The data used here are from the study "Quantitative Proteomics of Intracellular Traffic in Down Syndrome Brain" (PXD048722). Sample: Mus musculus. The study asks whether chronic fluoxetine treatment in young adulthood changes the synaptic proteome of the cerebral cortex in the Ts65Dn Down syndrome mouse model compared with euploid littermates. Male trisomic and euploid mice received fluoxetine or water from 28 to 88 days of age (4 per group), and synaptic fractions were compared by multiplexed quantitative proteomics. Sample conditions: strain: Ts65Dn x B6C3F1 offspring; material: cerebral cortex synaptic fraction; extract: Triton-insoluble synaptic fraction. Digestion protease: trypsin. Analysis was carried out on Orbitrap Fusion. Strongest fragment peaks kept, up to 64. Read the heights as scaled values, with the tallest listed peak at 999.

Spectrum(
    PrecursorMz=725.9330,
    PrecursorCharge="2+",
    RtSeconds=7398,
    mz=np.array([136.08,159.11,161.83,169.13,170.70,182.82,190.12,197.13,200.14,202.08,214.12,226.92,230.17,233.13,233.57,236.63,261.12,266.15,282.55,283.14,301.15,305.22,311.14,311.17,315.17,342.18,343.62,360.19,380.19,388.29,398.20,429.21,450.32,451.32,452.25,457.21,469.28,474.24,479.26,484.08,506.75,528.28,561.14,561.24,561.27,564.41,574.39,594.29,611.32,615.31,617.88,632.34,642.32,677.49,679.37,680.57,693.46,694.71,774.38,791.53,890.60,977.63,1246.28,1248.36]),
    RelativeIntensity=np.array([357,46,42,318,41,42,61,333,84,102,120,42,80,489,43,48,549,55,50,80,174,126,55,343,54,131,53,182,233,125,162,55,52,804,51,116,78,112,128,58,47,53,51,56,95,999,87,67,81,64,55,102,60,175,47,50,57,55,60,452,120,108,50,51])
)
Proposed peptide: YPVNSVNILK[TMTpro], high, 99%
Calculated monoisotopic mass: 1449.8516 Da
Bonds covered: 8 of 9
Protein: T-complex protein 1 subunit alpha (Tcp1, P11983)
Neutral mass: 1449.851 Da
Residues the ladder does not order: Y1-P2
Assignments: {"imm(Y)": 136.08, "internal PV-CO": 169.13, "internal PV": 197.13, "internal NS": 202.08, "internal VN": 214.12, "a2": 233.13, "b2": 261.12, "internal VNS-H2O": 283.14, "internal VNS": 301.15, "cleaved tag": 305.22, "internal PVN": 311.17, "b3-H2O": 342.18, "b3": 360.19, "internal PVNS": 398.20, "y1": 451.32, "b4-NH3": 457.21, "b4": 474.24, "b5": 561.27, "y2": 564.41, "internal PVNSVN": 611.32, "b6-H2O": 642.32, "y3": 677.49, "b7": 774.38, "y4": 791.53, "y5": 890.60, "y6": 977.63}